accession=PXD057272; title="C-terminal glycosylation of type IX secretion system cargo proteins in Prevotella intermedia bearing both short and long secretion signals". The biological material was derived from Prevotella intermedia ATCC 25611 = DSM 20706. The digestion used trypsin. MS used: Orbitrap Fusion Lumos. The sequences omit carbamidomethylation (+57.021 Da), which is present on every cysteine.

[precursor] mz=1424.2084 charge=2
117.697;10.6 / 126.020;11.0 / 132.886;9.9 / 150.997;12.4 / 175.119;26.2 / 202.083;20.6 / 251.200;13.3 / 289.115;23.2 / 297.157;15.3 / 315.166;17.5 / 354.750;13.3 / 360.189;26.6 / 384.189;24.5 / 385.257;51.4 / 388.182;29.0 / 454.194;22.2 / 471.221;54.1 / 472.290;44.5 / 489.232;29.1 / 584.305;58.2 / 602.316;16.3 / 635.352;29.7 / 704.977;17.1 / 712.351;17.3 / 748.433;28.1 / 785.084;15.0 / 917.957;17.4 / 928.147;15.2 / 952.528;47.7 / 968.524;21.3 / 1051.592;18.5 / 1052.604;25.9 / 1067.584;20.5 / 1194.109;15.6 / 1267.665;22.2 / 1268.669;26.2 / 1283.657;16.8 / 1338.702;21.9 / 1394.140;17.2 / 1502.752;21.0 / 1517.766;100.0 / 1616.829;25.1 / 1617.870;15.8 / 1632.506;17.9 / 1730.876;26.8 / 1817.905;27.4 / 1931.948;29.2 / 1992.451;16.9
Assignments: no assignments
Best candidate: none found
Precursor neutral mass: 2846.402 Da